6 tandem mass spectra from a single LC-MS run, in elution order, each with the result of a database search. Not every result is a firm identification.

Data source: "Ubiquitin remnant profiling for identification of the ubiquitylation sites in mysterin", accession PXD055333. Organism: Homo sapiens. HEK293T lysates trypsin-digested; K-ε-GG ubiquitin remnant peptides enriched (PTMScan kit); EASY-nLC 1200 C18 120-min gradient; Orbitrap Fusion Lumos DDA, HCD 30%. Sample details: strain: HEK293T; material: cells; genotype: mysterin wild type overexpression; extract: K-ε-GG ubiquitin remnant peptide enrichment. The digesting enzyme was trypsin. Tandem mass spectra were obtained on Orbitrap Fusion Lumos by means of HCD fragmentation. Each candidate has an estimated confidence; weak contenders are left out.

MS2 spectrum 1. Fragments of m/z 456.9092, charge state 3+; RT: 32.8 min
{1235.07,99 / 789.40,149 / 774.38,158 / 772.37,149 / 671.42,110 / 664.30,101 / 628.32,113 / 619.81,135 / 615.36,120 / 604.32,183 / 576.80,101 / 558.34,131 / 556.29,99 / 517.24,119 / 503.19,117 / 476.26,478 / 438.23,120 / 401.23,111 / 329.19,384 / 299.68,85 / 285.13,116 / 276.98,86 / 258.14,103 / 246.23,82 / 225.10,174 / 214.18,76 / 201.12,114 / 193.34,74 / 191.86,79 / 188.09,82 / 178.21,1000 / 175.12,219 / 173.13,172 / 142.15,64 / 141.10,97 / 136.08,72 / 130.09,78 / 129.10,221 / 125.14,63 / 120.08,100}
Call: LSHK(gg)GQQFGPR
Conf.: 99%
Also possible: nothing close
Monoisotopic mass: 1367.7058 Da
Explained intensity: 39%
Residues whose order the peaks leave open: H3-K4, G5-Q6, G9-P10
Peak assignments: y1 175.12, y3 329.19, y4 476.26, y5 604.32, y7 789.40, y10(2+) 628.32, b2 201.12, y7-NH3 772.37, y10-NH3(2+) 619.81, b7-H2O(2+) 438.23, a2 173.13, int. K(gg)GQQ 556.29, F immonium 120.08

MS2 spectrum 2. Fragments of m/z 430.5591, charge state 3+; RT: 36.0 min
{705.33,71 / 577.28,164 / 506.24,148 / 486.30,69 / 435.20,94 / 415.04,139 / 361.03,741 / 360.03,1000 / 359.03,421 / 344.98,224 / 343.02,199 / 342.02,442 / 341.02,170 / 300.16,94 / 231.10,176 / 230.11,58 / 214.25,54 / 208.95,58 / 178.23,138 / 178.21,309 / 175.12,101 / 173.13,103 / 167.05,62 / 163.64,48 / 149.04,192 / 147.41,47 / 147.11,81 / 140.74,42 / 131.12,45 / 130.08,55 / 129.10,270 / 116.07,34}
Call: LQTK(gg)QAAMER
Conf.: 90%
Also possible: nothing close
Monoisotopic mass: 1288.6558 Da
Explained intensity: 10%
Residues whose order the peaks leave open: L1-K4, M8-E9
Peak assignments: y1 175.12, y3 435.20, y4 506.24, y5 577.28, y6 705.33

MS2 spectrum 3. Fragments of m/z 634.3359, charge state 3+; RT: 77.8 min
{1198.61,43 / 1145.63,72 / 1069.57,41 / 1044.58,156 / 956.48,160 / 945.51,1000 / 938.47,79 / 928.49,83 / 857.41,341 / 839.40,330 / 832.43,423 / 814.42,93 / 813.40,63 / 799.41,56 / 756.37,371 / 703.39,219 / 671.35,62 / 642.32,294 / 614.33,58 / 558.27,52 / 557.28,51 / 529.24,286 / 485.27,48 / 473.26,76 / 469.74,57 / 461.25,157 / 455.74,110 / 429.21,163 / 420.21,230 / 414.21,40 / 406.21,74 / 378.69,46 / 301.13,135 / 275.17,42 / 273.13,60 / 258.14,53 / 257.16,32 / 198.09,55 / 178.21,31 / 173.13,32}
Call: HYLDINTVLEK(gg)WQK
Conf.: 99%
Also possible: nothing close
Monoisotopic mass: 1899.9843 Da
Explained intensity: 92%
Residues whose order the peaks leave open: H1-Y2, Q13-K14
Peak assignments: y2 275.17, y3 461.25, y4 703.39, y5 832.43, y6 945.51, y6(2+) 473.26, y7 1044.58, y8 1145.63, b2 301.13, b3 414.21, b4 529.24, b5 642.32, b6 756.37, b6(2+) 378.69, b7 857.41, b7(2+) 429.21, b8 956.48, b9 1069.57, b10 1198.61, y2-H2O 257.16, y2-NH3 258.14, y5-H2O 814.42, y6-NH3 928.49, b7-H2O 839.40, b7-H2O(2+) 420.21, b8-H2O 938.47, b8-H2O(2+) 469.74, a2 273.13, a5 614.33, int. LEK(gg) 485.27, int. K(gg)WQ 557.28, int. LEK(gg)W 671.35

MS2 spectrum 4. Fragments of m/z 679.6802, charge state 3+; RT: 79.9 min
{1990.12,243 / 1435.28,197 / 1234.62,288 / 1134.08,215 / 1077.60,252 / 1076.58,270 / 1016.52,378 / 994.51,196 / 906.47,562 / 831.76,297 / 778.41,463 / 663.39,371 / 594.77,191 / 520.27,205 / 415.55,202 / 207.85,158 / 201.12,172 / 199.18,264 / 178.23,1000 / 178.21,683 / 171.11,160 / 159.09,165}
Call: ESGK(gg)ASSSLGLQDFDLLR
Conf.: 60%
Also possible: nothing close
Peak assignments: y5 663.39, y6 778.41, y7 906.47, y9 1076.58

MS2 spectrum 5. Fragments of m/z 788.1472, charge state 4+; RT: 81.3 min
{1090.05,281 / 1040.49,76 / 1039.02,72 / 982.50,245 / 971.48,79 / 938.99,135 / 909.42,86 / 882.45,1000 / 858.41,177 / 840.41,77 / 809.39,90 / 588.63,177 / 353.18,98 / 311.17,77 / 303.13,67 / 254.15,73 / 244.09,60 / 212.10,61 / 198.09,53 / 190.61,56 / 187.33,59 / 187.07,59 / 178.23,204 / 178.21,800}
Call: EGIAMDQLLSQSLPNDGDEKYEK(gg)TIIK
Conf.: 30%
Also possible: EGIAMDQLLSQSLPNDGDEK(gg)YEKTIIK (prob. 25%)
Peak assignments (best match): y14(2+) 882.45, y14(3+) 588.63, y15(2+) 938.99, y16(2+) 982.50, y18(2+) 1090.05, b2 187.07, b8 858.41, b9 971.48, b4-H2O 353.18, b10-H2O 1040.49, int. PN 212.10, int. DQ 244.09, int. SQS 303.13

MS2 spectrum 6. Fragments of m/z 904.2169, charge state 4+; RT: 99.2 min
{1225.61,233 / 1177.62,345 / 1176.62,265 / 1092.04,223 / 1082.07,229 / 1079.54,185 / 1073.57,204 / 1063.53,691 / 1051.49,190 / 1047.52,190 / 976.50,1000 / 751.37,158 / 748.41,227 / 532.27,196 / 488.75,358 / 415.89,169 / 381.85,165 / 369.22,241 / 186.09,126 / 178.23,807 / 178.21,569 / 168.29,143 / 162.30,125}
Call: ETLLNSATTSLNSK(gg)VVSQYSSLLSPMSVNAVMK
Conf.: 60%
Also possible: nothing close
Peak assignments: y7 748.41, y9 976.50, y9(2+) 488.75, y10 1063.53, y10(2+) 532.27, y11 1176.62, y11+i 1177.62